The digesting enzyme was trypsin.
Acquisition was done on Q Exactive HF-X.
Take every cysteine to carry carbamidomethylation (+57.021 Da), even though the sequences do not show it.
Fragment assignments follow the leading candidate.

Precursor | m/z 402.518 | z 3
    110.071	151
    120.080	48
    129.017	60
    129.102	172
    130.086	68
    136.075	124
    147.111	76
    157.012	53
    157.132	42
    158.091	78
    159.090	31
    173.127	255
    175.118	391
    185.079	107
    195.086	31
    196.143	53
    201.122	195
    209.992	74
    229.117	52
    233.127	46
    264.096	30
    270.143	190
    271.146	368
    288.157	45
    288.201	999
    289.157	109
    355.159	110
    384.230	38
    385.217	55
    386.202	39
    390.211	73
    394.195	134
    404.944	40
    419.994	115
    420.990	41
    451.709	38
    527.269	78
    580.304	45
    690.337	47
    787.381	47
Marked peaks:
mz,ion
147.111,y1 +K
390.211,y3 +GW
527.269,y4 +H
690.337,y5 +Y
787.381,y6 +P
394.195,y6^2
451.709,y7^2 +D
129.102,y1-18
130.086,y1-17
355.159,b4-64
110.071,H immonium
136.075,Y immonium
159.090,W immonium
Candidate: M(ox)GVDPYHGWK, near certain, 99%
Mods: oxidation on M1 | Calculated monoisotopic mass: 1204.5335 Da | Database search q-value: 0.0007 | Neutral mass: 1204.532 Da | Order not fixed by the main ion series: M1-V3, G8-W9